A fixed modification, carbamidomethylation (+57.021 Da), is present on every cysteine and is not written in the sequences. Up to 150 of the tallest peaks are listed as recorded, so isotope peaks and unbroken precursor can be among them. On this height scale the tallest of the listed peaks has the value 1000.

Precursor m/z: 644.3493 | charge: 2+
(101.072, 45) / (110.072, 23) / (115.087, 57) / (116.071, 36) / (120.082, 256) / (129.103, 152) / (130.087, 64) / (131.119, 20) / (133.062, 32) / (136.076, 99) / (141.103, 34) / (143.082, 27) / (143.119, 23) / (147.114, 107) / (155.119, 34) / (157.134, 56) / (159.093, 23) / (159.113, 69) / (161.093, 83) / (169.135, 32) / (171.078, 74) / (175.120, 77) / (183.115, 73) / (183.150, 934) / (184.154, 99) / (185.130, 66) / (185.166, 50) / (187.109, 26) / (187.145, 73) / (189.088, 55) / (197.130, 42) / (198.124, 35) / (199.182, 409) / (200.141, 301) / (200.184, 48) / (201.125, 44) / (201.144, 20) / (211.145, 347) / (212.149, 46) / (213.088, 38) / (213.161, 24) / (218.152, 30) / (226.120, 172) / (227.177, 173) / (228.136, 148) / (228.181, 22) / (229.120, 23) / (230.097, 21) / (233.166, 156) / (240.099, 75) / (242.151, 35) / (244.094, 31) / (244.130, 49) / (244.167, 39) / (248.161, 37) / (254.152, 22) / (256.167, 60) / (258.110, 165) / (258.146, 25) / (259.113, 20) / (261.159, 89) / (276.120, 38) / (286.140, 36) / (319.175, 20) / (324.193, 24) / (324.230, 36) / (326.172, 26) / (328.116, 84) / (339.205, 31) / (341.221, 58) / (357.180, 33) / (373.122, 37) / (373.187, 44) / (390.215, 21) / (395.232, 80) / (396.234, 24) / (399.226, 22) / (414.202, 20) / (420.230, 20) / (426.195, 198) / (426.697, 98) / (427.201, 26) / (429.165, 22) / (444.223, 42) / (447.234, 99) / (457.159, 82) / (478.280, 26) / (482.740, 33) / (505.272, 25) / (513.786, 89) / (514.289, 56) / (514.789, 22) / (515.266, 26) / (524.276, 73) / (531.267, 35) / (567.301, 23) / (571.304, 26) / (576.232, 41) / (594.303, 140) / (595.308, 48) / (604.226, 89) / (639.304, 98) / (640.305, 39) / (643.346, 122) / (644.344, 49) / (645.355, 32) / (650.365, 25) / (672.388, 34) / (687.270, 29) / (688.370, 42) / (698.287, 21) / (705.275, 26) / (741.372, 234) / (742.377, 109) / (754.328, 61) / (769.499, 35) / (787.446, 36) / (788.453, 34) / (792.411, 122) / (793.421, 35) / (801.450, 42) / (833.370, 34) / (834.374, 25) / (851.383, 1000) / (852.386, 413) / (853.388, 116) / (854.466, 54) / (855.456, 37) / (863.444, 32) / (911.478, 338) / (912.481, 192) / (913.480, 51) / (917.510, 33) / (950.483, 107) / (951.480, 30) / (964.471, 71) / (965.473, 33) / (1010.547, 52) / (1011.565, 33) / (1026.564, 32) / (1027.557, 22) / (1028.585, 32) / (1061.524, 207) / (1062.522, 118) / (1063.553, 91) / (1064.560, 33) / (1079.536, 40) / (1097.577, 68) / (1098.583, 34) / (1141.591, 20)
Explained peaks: 147.114 [y1+], 248.161 [y2+], 395.232 [y3+], 524.276 [y4+], 639.304 [y5+], 754.328 [y6+], 851.383 [y7+], 426.195 [y7++], 964.471 [y8+], 482.740 [y8++], 1061.524 [y9+], 531.267 [y9++], 227.177 [b2+], 324.230 [b3+], 1141.591 [b10+], 129.103 [y1-H2O+], 130.087 [y1-NH3+], 833.370 [y7-H2O+], 199.182 [a2+], 326.172 [int. LPD], 328.116 [int. PDD], 457.159 [int. PDDE], 604.226 [int. PDDEF], 705.275 [int. PDDEFT], 120.082 [imm(F)], 200.184 [a2+ isotope], 228.181 [b2+ isotope], 396.234 [y3+ isotope], 426.697 [y7++ isotope], 427.201 [y7++ 2nd isotope], 640.305 [y5+ isotope], 834.374 [y7-H2O+ isotope], 852.386 [y7+ isotope], 853.388 [y7+ 2nd isotope], 965.473 [y8+ isotope], 1062.522 [y9+ isotope]
What it could be:
  LLPLPDDEFTK: very high
Molecular formula: C60H94N12O19
Monoisotopic mass: 1286.6758 Da
Mass error: +6.4 ppm
Explained intensity: 37%
Bond coverage: 9 of 10
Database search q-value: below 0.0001
Protein match: tRNA threonylcarbamoyladenosine dehydratase (HMA1, A0A1D8PG18)
Protein's organism: Candida albicans
Residues the ladder does not order: none
Probably co-isolated: TSSVGLFFGAGSR [z=2] - 175.120 [y1+], 189.088 [b2+], 276.120 [b3+], 319.175 [y3+], 390.215 [y4+], 447.234 [y5+], 594.303 [y6+], 741.372 [y7+], 911.478 [y9+], 1010.547 [y10+], 1097.577 [y11+]

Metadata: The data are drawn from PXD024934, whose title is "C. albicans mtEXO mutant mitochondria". Sample organism: Candida albicans. The sample: material: isolated mitochondria; extract: FASP trypsin digest. For digestion, trypsin was used. Spectra were acquired by HCD fragmentation; the instrument was LTQ Orbitrap Elite.